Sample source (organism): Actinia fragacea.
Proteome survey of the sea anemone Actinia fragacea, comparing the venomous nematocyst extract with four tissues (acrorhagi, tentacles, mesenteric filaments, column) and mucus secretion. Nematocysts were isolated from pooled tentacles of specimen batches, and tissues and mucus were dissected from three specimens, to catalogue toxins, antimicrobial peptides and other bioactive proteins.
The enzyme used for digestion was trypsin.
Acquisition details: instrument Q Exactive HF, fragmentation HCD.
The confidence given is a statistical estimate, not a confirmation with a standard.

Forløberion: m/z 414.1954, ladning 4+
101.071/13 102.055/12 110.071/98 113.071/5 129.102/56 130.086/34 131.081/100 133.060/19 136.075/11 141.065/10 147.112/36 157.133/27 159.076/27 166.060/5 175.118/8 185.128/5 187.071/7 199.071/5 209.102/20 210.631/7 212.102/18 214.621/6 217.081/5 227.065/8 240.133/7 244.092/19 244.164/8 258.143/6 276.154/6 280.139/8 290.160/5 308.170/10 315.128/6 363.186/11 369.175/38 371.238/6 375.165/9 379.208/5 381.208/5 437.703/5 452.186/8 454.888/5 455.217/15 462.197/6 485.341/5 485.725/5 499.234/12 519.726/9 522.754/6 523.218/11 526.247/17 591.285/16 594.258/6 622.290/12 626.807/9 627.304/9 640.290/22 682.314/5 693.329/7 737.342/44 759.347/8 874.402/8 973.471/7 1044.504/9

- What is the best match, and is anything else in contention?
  {"SADQAHAVHPNYSEK": "near certain"}

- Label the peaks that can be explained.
  147.112 y1 | 276.154 y2 | 363.186 y3 | 526.247 y4 | 640.290 y5 | 737.342 y6 | 369.175 y6++ | 874.402 y7 | 437.703 y7++ | 973.471 y8 | 1044.504 y9 | 522.754 y9++ | 591.285 y10++ | 626.807 y11++ | 499.234 y13+++ | 159.076 b2 | 129.102 y1-H2O | 130.086 y1-NH3 | 258.143 y2-H2O | 682.314 y12-NH3++ | 141.065 b2-H2O | 131.081 a2 | 187.071 internal-AD | 199.071 internal-SE-H2O | 209.102 internal-AH | 212.102 internal-PN | 217.081 internal-SE | 244.092 internal-DQ | 280.139 internal-AHA | 308.170 internal-HAV | 315.128 internal-ADQ | 375.165 internal-PNY | 379.208 internal-AHAV | 452.186 internal-DQAH | 462.197 internal-PNYS | 101.071 Imm-Q | 102.055 Imm-E | 110.071 Imm-H | 136.075 Imm-Y | 627.304 y11++ isotope

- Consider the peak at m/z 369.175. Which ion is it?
  Peak m/z 369.175 -> y6++: the last 6 residues (PNYSEK), charge 2+.